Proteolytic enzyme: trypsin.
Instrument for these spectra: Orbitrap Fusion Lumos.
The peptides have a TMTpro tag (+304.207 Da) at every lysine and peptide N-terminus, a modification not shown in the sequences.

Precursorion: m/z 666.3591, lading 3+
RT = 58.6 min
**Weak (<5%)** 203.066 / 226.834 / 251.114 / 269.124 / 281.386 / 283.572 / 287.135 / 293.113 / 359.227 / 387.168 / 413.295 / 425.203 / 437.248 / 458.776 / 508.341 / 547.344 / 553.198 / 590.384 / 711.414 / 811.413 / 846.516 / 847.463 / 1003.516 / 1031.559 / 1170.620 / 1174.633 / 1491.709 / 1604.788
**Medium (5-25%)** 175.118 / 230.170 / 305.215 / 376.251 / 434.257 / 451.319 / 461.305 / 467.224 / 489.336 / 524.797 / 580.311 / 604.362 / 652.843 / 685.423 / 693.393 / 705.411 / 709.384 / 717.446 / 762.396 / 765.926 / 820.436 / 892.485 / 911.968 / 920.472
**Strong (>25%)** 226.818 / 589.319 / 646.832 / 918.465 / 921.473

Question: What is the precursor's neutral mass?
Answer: That works out to 1996.055 Da: (m/z − 1.00728) × 3.

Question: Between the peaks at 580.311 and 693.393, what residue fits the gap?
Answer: For a gap of 113.082, the match is leucine or isoleucine (L/I), with residue mass 113.084.

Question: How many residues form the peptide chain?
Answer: Its length is 14 residues.

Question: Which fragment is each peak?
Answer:
175.118 y1
467.224 y3
580.311 y4
693.393 y5
892.485 y7
524.797 y8++
589.319 y9++
646.832 y10++
811.413 y13++
376.251 b1
489.336 b2
590.384 b3
705.411 b4
820.436 b5
652.843 b9++
709.384 b10++
765.926 b11++
847.463 b12++
287.135 y2-NH3
1031.559 y8-NH3
1491.709 y12-NH3
1604.788 y13-NH3
293.113 internal YE
305.215 whole tag

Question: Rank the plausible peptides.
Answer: ALTDDERAQLLYER
Estimated confidence: 99%
Next best: none

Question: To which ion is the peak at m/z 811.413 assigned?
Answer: It is y13++ at m/z 811.413: the last 13 residues (LTDDERAQLLYER), charge 2+.

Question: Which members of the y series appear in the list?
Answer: y1, y3, y4, y5, y7, y8, y9, y10 and y13.

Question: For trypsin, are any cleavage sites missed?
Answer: After R7; 1 in total.

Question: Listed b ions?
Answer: b1, b2, b3, b4, b5, b9, b10, b11 and b12.